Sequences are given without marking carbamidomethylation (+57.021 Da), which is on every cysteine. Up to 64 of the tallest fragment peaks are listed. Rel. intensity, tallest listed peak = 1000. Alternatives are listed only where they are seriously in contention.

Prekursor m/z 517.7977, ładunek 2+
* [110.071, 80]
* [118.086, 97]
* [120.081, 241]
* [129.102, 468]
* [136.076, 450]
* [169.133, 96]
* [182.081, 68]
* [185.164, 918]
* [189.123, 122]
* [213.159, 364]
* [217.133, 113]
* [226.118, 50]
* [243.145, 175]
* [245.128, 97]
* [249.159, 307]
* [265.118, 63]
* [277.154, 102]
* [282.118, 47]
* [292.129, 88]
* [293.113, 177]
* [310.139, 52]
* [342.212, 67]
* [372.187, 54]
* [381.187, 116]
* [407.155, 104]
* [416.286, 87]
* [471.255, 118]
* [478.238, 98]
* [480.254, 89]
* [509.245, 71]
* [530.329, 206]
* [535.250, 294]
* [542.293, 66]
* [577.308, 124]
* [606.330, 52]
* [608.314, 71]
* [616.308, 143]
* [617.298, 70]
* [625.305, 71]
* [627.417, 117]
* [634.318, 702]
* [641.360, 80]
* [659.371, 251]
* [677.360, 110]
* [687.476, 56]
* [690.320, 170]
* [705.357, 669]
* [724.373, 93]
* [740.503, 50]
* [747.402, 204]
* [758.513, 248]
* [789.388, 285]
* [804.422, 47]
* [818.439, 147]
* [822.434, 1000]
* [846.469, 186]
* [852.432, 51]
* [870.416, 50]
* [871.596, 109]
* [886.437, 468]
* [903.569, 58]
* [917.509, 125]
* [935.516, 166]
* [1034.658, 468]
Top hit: VLYENKVAV
Assignment confidence: firm, 99%
Other candidates: none close
Precursor mass error: +0.0 ppm; Share of listed intensity explained: 41%; Backbone bonds with an ion: 8 of 8; Protein: GATOR2 complex protein MIOS (MIOS, Q9NXC5); Neutral mass: 1033.581 Da
Peaks accounted for: {"y7": 822.434, "a2": 185.164, "imm. Y": 136.076, "b2": 213.159, "int YENK": 535.250, "y6": 659.371, "y5": 530.329, "b6": 747.402, "b7": 846.469, "y8": 935.516, "b8": 917.509, "y2": 189.123, "int ENKV": 471.255, "int YEN": 407.155, "y1": 118.086, "y4": 416.286, "y6-18": 641.360, "int NKV": 342.212, "int ENK": 372.187, "y7-18": 804.422}

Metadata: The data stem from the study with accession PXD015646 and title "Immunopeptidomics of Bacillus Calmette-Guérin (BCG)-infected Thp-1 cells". The study looks for mycobacterial peptides presented by HLA molecules on THP-1 macrophages infected with BCG, to find new tuberculosis vaccine antigens. HLA class I (W6/32) peptides were eluted from infected cells under several conditions (live or heat-killed BCG, with or without IFN-gamma plus anti-IL10, harvested at 1 or 7 days). Each sample was split into two HPLC fraction pools. The peptides went into the measurement without being digested by a protease. Spectra were acquired on Orbitrap Fusion Lumos.